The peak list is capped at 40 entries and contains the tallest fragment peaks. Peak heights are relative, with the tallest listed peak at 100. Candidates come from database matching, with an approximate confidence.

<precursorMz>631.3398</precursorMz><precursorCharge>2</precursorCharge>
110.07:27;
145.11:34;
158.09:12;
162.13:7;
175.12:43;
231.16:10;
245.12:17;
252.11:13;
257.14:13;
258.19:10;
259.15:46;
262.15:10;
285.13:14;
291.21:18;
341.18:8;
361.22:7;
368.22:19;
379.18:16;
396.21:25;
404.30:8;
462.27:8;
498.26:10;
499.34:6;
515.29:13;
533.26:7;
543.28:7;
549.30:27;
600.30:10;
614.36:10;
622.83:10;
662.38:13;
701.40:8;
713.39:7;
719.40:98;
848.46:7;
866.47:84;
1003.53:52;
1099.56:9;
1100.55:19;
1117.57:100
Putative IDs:
* (itraq4)-NHFGISTVSR, 99%
Modified residues: an iTRAQ 4-plex tag on the N-terminus | Elemental formula: C52[13C]3H88N17[15N]O16 | Error: -3.7 ppm | Share of listed intensity explained: 74% | Backbone bonds with an ion: 9 of 9 | Source protein: Mitochondria-eating protein (Spata18, Q0P557) | Protein's organism: Mus musculus | Neutral mass: 1260.665 Da
Ions assigned: 175.12 is y(1); 262.15 is y(2); 361.22 is y(3); 462.27 is y(4); 549.30 is y(5); 662.38 is y(6); 719.40 is y(7); 866.47 is y(8); 1003.53 is y(9); 259.15 is b(1); 396.21 is b(2); 543.28 is b(3); 600.30 is b(4); 713.39 is b(5); 158.09 is y(1)-NH3; 245.12 is y(2)-NH3; 701.40 is y(7)-H2O; 848.46 is y(8)-H2O; 379.18 is b(2)-NH3; 231.16 is a(1); 368.22 is a(2); 515.29 is a(3); 622.83 is precursor-NH3++; 257.14 is internal HF-CO; 285.13 is internal HF; 110.07 is immonium H; 145.11 is whole tag

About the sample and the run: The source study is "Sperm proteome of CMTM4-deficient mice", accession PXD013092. Species: Mus musculus. Experimental condition: material: sperm; itraq mix: Cmtm4 knockout and wild type. Digested with trypsin. Measurements were performed with Q Exactive as the instrument.